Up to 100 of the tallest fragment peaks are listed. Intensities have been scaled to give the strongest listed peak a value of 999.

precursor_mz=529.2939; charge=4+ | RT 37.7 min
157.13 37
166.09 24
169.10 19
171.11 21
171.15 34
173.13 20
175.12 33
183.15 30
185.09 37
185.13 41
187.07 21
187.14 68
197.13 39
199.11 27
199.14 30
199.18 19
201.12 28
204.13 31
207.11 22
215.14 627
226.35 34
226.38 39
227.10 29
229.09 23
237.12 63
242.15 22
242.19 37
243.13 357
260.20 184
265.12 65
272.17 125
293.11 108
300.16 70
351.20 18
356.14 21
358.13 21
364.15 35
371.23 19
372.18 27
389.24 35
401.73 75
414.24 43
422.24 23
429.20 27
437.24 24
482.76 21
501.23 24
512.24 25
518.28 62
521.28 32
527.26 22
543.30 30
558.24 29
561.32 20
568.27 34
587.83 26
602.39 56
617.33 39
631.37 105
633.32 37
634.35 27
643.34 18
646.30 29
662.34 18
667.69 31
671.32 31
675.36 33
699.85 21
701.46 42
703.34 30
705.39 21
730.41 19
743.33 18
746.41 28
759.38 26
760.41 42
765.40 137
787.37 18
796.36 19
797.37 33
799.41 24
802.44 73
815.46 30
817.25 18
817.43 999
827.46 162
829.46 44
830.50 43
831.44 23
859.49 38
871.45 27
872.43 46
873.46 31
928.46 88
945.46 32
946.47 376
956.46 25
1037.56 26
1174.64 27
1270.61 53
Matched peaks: 215.14 [a2] | 242.19 [y2-H2O] | 243.13 [b2] | 260.20 [y2] | 356.14 [internal-PEE] | 358.13 [internal-ANGD] | 414.24 [y8(2+)] | 482.76 [y9(2+)] | 568.27 [internal-PIANGD] | 617.33 [y6] | 667.69 [y18(3+)] | 703.34 [internal-PEEPLH] | 705.39 [prec(3+)] | 730.41 [y7] | 765.40 [y14(2+)] | 827.46 [y8] | 829.46 [y15(2+)] | 1037.56 [b9]
Sequence: IETIKPEEPLHPIANGDIK
Confidence: confident
Elemental formula: C95H156N24O30
Monoisotopic mass: 2113.1419 Da
Error: +2.2 ppm
Intensity explained: 30%
Bond coverage: 10 of 18
Species: Homo sapiens
Observed mass: 2113.146 Da

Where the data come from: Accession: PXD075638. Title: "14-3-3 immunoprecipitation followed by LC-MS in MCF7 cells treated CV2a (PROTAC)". Species sampled: Homo sapiens. Sample conditions: strain: MCF7; material: cells; extract: pan-14-3-3 immunoprecipitation. The proteins were cleaved with trypsin. The mass spectrometer used was Orbitrap Exploris 480, with HCD as the fragmentation method.